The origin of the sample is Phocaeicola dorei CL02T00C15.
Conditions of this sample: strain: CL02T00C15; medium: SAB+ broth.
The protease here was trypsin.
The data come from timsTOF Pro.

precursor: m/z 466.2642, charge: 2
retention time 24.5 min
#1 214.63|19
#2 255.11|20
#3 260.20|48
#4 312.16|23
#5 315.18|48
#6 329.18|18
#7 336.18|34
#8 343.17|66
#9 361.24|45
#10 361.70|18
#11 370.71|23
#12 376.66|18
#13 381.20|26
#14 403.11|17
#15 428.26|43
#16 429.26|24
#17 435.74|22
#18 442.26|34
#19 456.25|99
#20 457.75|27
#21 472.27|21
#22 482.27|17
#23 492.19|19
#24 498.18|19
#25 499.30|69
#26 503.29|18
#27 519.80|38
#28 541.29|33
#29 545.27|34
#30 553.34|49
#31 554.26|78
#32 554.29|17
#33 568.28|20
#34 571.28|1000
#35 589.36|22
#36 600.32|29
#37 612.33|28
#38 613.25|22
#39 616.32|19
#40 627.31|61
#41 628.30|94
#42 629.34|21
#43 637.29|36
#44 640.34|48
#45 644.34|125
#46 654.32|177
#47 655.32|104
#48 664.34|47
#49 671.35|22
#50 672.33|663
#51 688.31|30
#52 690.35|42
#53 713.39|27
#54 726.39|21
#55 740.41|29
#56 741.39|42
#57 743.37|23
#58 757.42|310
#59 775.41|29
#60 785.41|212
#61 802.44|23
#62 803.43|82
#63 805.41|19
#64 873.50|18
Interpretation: RDAIDTLK
Reliability: 99%
Modified residues: none; Calculated mass: 930.5134 Da; Precursor mass error: +0.4 ppm; Source protein: Ribosome-recycling factor (frr, A0A076J0B7); Location: 135-142; Residues the ladder does not order: D2-A3
Fragment annotation:
* 260.20 = y2
* 361.24 = y3
* 589.36 = y5
* 775.41 = y7
* 343.17 = b3
* 456.25 = b4
* 571.28 = b5
* 672.33 = b6
* 785.41 = b7
* 255.11 = b2-NH3
* 554.26 = b5-NH3
* 654.32 = b6-H2O
* 315.18 = a3
* 428.26 = a4
* 644.34 = a6
* 757.42 = a7
* 457.75 = precursor-NH3²⁺